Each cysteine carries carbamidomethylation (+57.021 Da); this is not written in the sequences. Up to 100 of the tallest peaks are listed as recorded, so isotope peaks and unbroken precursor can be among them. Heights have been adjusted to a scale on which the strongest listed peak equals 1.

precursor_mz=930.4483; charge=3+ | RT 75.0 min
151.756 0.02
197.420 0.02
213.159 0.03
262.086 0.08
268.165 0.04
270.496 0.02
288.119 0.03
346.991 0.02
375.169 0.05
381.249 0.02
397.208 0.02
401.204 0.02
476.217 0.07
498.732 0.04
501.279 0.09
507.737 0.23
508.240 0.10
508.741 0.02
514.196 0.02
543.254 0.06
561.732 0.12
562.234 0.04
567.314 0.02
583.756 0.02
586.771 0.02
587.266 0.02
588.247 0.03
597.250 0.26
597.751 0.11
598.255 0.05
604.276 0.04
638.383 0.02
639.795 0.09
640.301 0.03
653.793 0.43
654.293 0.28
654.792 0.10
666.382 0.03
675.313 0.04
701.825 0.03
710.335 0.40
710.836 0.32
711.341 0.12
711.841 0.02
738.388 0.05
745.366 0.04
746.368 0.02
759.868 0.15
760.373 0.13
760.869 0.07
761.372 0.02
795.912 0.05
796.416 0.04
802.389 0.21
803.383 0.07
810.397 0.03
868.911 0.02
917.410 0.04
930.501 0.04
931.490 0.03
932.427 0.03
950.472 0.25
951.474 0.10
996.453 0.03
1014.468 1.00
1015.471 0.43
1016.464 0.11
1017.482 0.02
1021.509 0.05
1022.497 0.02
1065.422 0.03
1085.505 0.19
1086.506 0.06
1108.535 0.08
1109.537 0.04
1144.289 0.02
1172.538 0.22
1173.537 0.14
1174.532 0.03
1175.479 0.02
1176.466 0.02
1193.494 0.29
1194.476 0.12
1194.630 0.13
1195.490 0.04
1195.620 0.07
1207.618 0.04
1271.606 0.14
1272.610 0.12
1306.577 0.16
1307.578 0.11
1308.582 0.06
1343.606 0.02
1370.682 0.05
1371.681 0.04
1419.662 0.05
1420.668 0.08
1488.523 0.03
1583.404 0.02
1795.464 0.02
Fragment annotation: 501.279 [y4]; 745.366 [y6]; 802.389 [y7]; 917.410 [y8]; 1014.468 [y9]; 507.737 [y9++]; 1085.505 [y10]; 543.254 [y10++]; 1172.538 [y11]; 586.771 [y11++]; 1271.606 [y12]; 1370.682 [y13]; 1193.494 [b12]; 1306.577 [b13]; 1419.662 [b14]; 738.388 [y7-CH4SO]; 950.472 [y9-CH4SO]; 996.453 [y9-H2O]; 498.732 [y9-H2O++]; 1021.509 [y10-CH4SO]; 1108.535 [y11-CH4SO]; 1175.479 [b12-H2O]; 1176.466 [b12-NH3]; 213.159 [int LV]; 514.196 [int PDGPM(ox)]; 508.240 [y9++ iso1]; 508.741 [y9++ iso2]; 746.368 [y6 iso1]; 951.474 [y9-CH4SO iso1]; 1015.471 [y9 iso1]; 1086.506 [y10 iso1]; 1109.537 [y11-CH4SO iso1]; 1173.537 [y11 iso1]; 1174.532 [y11 iso2]; 1272.610 [y12 iso1]; 1307.578 [b13 iso1]; 1308.582 [b13 iso2]; 1371.681 [y13 iso1]; 1420.668 [b14 iso1]
Call: NMITGAAQM(diox)DGAILVVSAPDGPM(ox)PQTR [outside chance]; alternatively NM(diox)ITGAAQMDGAILVVSAPDGPM(ox)PQTR [outside chance]
The fragments leave the site open.
Precursor neutral mass: 2788.323 Da

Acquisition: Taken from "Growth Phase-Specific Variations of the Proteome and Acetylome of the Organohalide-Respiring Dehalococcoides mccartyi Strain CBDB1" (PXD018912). The sample was obtained from Dehalococcoides mccartyi CBDB1. Sample conditions: strain: CBDB1; material: cells; medium: carbonate-buffered synthetic medium with acetate, hydrogen and 1,2,3-trichlorobenzene. Digestion of the proteins employed trypsin.